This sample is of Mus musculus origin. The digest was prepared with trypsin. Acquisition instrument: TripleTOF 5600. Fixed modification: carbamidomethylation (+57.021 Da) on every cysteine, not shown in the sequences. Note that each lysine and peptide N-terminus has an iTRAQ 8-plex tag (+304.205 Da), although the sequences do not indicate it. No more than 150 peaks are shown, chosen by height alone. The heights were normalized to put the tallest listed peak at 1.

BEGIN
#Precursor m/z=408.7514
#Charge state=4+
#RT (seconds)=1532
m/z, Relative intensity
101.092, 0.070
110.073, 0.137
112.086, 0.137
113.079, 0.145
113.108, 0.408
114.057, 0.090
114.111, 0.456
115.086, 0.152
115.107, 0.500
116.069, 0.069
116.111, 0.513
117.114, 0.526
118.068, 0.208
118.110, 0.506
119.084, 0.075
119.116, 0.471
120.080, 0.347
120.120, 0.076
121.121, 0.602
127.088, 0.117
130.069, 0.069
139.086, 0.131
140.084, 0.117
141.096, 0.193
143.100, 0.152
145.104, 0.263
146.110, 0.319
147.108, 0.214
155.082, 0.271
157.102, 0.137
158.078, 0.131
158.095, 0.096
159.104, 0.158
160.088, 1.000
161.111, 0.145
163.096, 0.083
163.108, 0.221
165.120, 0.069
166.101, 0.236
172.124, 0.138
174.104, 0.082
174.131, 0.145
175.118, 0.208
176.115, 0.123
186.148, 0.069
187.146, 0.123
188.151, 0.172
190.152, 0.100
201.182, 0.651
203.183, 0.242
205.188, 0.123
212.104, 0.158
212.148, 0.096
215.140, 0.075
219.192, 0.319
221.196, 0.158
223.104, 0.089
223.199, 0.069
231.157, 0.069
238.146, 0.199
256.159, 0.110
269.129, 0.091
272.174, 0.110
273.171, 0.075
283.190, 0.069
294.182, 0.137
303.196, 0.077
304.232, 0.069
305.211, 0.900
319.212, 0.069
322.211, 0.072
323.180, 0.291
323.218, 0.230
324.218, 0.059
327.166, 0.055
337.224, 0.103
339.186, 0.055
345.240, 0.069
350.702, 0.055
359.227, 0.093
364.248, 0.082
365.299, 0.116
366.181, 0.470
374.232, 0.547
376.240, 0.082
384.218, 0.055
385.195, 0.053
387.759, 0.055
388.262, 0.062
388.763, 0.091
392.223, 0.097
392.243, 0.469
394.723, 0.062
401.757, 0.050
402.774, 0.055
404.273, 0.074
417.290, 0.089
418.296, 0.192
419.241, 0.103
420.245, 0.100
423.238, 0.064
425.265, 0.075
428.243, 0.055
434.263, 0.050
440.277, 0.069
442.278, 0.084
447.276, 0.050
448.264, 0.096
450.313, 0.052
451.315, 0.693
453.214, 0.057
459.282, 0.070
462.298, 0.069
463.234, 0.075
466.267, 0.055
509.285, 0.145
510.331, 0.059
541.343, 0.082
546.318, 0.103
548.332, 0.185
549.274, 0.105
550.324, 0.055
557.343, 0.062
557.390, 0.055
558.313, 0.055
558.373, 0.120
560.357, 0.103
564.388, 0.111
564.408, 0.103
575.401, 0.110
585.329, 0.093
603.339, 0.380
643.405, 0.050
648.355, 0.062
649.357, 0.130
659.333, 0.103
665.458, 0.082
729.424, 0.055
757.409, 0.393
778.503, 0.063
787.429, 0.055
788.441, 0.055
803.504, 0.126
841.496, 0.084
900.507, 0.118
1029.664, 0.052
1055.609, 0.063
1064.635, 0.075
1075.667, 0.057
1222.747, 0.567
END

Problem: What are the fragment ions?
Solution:
451.315	y1 +K
564.408	y2 +L
665.458	y3 +T
1029.664	y7
392.243	b1 +S
546.318	b3 +PG
603.339	b4 +G
757.409	b6 +PG
1222.747	y10-H2O
585.329	b4-H2O
364.248	a1
305.211	cleaved tag
113.108	reporter ion
114.111	reporter ion
115.107	reporter ion
116.111	reporter ion
117.114	reporter ion
118.110	reporter ion
119.116	reporter ion
120.120	reporter ion
121.121	reporter ion

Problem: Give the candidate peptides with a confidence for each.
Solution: SPGGPGPLTLK
Reliability: 99%
Competing matches: none found

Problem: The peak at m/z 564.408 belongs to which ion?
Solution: The m/z 564.408 peak is y2, meaning the last 2 residues (LK), charge 1+.

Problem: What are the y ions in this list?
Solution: y1, y2, y3 and y7.